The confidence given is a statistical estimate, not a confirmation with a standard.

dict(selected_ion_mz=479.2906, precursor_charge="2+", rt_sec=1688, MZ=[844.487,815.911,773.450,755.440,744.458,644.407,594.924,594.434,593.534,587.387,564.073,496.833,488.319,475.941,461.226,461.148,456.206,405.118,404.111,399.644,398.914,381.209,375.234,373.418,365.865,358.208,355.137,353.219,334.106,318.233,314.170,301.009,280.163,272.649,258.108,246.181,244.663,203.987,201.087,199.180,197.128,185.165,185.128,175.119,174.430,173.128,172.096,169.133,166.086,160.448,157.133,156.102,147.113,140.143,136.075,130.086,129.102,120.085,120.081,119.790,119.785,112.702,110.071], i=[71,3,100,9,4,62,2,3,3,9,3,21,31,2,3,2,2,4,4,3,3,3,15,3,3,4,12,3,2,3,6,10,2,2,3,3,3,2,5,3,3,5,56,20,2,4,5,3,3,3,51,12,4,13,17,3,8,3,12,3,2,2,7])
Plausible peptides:
1) IAEGVIK(+72.02)R, moderate, 75%
Peak assignments: {"773.450": "y6", "844.487": "y7", "644.407": "y5", "185.128": "b2", "157.133": "a2", "488.319": "y3", "175.119": "y1", "375.234": "y2", "755.440": "y6-H2O", "587.387": "y4", "314.170": "b3", "201.087": "int AE", "358.208": "y2-NH3", "258.108": "int AEG"}

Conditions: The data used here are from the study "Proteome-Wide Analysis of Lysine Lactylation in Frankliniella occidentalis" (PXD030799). The biological material was derived from Frankliniella sp. BIOUG14947-G11. Experimental condition: material: whole insect; extract: anti-lactyllysine immunoaffinity enrichment. Proteins were digested with trypsin. Precursors were fragmented using HCD; instrument: Q Exactive HF.